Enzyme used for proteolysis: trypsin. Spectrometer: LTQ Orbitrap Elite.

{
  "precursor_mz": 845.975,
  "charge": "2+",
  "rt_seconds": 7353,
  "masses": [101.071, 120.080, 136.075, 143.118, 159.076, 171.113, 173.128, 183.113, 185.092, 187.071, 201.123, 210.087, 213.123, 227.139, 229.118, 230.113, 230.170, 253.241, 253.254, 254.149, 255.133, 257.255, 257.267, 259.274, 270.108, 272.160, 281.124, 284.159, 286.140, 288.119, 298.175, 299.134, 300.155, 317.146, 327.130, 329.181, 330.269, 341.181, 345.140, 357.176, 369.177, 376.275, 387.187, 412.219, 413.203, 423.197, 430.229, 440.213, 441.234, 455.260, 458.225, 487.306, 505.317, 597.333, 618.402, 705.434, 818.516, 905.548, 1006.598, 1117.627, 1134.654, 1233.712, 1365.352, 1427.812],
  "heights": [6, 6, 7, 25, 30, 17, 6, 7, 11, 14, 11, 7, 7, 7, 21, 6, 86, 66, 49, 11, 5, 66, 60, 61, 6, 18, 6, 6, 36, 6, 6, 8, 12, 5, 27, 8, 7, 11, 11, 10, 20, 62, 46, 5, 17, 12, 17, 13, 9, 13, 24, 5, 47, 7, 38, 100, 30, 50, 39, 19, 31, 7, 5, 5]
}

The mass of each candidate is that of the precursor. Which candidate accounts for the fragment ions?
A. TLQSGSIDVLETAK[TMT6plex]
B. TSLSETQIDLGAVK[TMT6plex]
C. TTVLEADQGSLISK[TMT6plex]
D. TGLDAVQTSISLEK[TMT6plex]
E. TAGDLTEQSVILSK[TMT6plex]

Candidate D: TGLDAVQTSISLEK[TMT6plex].

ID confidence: 99%
Assignments: 101.071 (immonium Q) | 143.118 (internal GL-CO) | 159.076 (b2+) | 171.113 (internal GL) | 173.128 (internal SI-CO) | 183.113 (internal SI-H2O) | 187.071 (internal DA) | 201.123 (internal SI) | 229.118 (internal LD) | 230.113 (internal QT) | 230.170 (tag ion) | 254.149 (b3-H2O+) | 272.160 (b3+) | 286.140 (internal GLD) | 299.134 (internal QTS-H2O) | 300.155 (internal LDA) | 317.146 (internal QTS) | 329.181 (internal VQT) | 357.176 (internal GLDA) | 369.177 (b4-H2O+) | 376.275 (y1+) | 387.187 (b4+) | 430.229 (a5+) | 440.213 (b5-H2O+) | 458.225 (b5+) | 487.306 (y2-H2O+) | 505.317 (y2+) | 618.402 (y3+) | 705.434 (y4+) | 818.516 (y5+) | 905.548 (y6+) | 1006.598 (y7+) | 1117.627 (y8-NH3+) | 1134.654 (y8+)